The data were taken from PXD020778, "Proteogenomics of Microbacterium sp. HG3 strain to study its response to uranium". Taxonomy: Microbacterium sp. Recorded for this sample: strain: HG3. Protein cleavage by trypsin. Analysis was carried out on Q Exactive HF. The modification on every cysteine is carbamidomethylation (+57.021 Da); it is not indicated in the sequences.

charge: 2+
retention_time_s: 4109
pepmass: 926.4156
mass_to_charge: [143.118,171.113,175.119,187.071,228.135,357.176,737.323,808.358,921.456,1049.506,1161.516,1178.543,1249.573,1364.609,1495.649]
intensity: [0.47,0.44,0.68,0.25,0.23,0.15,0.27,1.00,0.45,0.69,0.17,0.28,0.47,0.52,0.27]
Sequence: GLGEMDAEQLANTTMDR
P(correct): 99%
Lower-ranked matches: n/a
Molecular formula: C73H122N22O30S2 | Monoisotopic mass: 1850.8139 Da | Precursor mass error: +1.5 ppm | Matched intensity: 100% | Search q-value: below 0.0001 | Observed mass: 1850.817 Da | Stretches of unproven order: G1-L2, N12-D16
Identified fragments:
143.12: a2
171.11: b2
175.12: y1
187.07: int. GE
228.14: b3
357.18: b4
737.32: y6
808.36: y7
921.46: y8
1049.51: y9
1161.52: y10-17
1178.54: y10
1249.57: y11
1364.61: y12
1495.65: y13